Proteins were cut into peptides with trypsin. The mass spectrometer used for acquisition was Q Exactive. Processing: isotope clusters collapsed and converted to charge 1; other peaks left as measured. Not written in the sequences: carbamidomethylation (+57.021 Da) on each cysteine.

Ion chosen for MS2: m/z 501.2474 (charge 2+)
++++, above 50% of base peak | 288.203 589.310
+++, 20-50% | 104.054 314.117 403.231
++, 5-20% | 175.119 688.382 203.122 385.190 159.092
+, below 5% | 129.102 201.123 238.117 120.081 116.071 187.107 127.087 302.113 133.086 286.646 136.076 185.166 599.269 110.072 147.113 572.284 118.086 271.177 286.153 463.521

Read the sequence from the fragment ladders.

Precursor m/z 501.2474 at 2+ works out to 1000.480 Da neutral mass.

y ions read from the C-terminal end; the starting point is water plus a proton (19.018):
y1 175.119: +156.101 = R
y2 288.203: +113.084 = L/I
y3 403.231: +115.028 = D
y4 589.310: +186.079 = W
y5 688.382: +99.072 = V
Going from the last y ion to the whole peptide (MH+): 313.11 = a gap, left open

b ions, from the N-terminus, starting at a proton (1.007):
b ion 314.117: +313.110 = a gap, left open
b ion 599.269: +285.152 = a mass that would fit E + R, or V + W
From: last b ion; to: whole peptide (MH+ - H2O); difference: 384.21 = a gap, left open

These steps get as far as [313.110 Da]VWDLR, leaving the gaps open. Leu and Ile weigh the same, so both are written L.

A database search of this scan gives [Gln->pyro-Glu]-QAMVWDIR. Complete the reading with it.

Gap 313.110 -> [Gln->pyro-Glu]-QAM (313.110)
Whole peptide: calculated 1000.480 Da, measured 1000.480.

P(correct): 99%
Peak annotations:
imm M 104.054
imm W 159.092
y1 175.119
y2-NH3 271.177
y4-H2O(2+) 286.153
y4-NH3(2+) 286.646
y2 288.203
internal WD 302.113
b3 314.117
y3 403.231
y4-NH3 572.284
y4 589.310
b5 599.269
y5 688.382